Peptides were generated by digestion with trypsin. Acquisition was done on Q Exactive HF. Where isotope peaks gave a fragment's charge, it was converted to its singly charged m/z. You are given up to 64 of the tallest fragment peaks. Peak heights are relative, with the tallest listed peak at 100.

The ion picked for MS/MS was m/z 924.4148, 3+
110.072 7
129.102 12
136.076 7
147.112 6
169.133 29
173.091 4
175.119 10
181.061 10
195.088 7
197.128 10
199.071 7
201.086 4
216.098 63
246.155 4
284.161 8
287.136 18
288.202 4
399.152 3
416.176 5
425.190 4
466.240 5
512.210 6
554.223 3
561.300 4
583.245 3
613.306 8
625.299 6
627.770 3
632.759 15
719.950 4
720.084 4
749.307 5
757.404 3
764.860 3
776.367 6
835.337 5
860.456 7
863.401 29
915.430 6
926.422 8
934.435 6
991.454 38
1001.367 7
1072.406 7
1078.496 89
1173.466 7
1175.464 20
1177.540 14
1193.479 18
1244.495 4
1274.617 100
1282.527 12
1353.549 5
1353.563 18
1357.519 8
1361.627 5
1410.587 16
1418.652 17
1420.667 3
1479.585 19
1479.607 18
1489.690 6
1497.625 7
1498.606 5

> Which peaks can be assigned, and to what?
1274.62 [y12], 1078.50 [y10], 216.10 [internal AGS], 991.45 [y9], 169.13 [internal PV-28], 863.40 [y7], 1193.48 [b12-18], 1353.56 [b14], 287.14 [internal AAGS], 1479.61 [b16-18], 1418.65 [y14], 1410.59 [b15], 632.76 [b13-18^2], 1177.54 [y11], 1282.53 [b13], 175.12 [y1], 197.13 [internal PV], 284.16 [internal SPV], 613.31 [y5], 199.07 [b2-18], 1497.63 [b16], 110.07 [Imm-H], 136.08 [Imm-Y], 195.09 [internal GH], 1489.69 [y15], 934.44 [y8], 776.37 [y6], 512.21 [b10^2], 466.24 [y4], 749.31 [b16^2], 835.34 [b8], 1361.63 [y13], 246.16 [y2], 173.09 [internal TA]

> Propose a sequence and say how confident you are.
{"DTEGHGTHTSSTAAGSPVSGASYFGYAR": "very strong"}

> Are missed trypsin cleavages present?
It has none.

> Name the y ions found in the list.
y1, y2, y4, y5, y6, y7, y8, y9, y10, y11, y12, y13, y14 and y15.